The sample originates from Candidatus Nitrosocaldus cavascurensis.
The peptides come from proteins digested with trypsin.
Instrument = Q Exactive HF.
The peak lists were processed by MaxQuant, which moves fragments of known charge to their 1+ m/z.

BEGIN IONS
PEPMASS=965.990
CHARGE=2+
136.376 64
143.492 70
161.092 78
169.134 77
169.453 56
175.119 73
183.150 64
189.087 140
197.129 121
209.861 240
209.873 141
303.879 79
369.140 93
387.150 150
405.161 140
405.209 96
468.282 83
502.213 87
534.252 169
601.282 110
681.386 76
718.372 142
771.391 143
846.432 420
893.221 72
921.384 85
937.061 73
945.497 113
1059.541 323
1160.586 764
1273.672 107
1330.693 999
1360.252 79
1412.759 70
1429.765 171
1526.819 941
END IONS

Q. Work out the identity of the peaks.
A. y12 at 1330.693; y14 at 1526.819; y10 at 1160.586; y7 at 846.432; y9 at 1059.541; y13 at 1429.765; y4 at 534.252; b4-H2O at 387.150; b8 at 771.391; y6 at 718.372; b4 at 405.161; b2 at 189.087; int PV at 197.129; y8 at 945.497; b6 at 601.282; y11 at 1273.672; y3 at 405.209; b5 at 502.213; int PVGLT at 468.282; a2 at 161.092; int PV-CO at 169.134; y1 at 175.119

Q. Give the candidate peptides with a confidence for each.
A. STTDPVGLTNVQAIETER, 0.99

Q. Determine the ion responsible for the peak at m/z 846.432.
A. Assignment for m/z 846.432: y7, i.e. the last 7 residues (QAIETER), charge 1+.

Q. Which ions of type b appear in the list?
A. b2, b4, b5, b6 and b8.

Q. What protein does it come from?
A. Putative Surface associated S-layer protein (NCAV_0187, A0A2K5AP30), residues 1043 to 1060.

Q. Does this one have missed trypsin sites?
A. Zero missed sites.